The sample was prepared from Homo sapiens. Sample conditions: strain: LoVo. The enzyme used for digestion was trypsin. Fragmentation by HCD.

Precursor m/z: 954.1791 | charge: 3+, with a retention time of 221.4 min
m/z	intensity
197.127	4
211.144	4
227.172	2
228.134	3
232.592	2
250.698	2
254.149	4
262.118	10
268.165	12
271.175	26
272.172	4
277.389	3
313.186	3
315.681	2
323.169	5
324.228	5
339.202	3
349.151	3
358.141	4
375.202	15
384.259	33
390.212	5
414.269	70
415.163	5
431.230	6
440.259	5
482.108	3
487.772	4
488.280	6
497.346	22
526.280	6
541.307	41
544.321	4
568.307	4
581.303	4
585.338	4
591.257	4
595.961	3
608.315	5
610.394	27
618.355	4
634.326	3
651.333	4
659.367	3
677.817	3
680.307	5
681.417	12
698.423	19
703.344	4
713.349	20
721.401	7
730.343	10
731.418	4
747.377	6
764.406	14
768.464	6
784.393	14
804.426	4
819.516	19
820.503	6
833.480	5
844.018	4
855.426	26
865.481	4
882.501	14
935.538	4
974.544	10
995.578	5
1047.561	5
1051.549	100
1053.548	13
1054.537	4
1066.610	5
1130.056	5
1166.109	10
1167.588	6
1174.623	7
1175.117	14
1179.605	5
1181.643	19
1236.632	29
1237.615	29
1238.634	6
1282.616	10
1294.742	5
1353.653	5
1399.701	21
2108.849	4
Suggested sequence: (carb)-FAKNFLPILFNLYGQPVAAGDTPAPR [0.99]
Modifications: carbamylation on the N-terminus
Elemental formula: C135H202N34O35
Theoretical neutral mass: 2859.5072 Da
Precursor mass error: +2.9 ppm
Fragment ions: 1051.549: y11; 541.307: y5; 1236.632: y13; 855.426: y9; 1399.701: y14; 713.349: y7; 698.423: internal PILFNL; 375.202: internal NFL; 764.406: b6; 784.393: y8; 268.165: internal PVA; 262.118: b2; 974.544: b8; 431.230: b7++; 747.377: b6-NH3; 526.280: y11++; 440.259: y4; 390.212: b3; 1179.605: y12; 324.228: internal LPI; 581.303: y12-H2O++; 487.772: b8++; 804.426: b13-NH3++; 544.321: b9++; 651.333: b5; 272.172: y2; 585.338: internal PILFN; 731.418: b12++; 339.202: internal PVAA; 349.151: internal YGQ